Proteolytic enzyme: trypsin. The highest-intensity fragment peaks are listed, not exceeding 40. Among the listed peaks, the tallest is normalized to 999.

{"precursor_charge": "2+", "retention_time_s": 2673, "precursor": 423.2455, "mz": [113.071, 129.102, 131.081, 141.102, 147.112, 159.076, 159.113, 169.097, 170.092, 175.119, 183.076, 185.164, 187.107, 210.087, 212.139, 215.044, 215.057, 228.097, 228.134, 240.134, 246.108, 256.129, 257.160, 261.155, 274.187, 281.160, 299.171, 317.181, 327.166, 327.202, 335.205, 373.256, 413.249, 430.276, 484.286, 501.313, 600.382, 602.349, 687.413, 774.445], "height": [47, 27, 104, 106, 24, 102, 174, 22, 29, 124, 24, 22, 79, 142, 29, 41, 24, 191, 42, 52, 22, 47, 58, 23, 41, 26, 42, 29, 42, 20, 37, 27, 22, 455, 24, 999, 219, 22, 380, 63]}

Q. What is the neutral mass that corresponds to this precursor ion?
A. It comes to 844.476 Da, via (m/z − 1.00728) × 2.

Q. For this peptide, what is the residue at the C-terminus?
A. Arginine (R).

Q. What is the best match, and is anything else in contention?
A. ASSVAGVVR [0.99]

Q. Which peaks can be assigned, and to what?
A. y1 +R 175.12, y2 +V 274.19, y3 +V 373.26, y4 +G 430.28, y5 +A 501.31, y6 +V 600.38, y7 +S 687.41, y8 +S 774.45, b2 +AS 159.08, b3 +S 246.11, y2-NH3 257.16, y4-NH3 413.25, y5-NH3 484.29, y7-H2O++ 335.21, b3-H2O 228.10, b4-H2O 327.17, a2 131.08, int SV-CO 159.11, int SV-H2O 169.10, int SV 187.11, int VAG 228.13, int VAGV 327.20

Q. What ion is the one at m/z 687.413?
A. m/z 687.413 is y7: the last 7 residues (SVAGVVR), charge 1+.

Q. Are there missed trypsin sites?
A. None.

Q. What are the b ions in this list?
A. b2 and b3.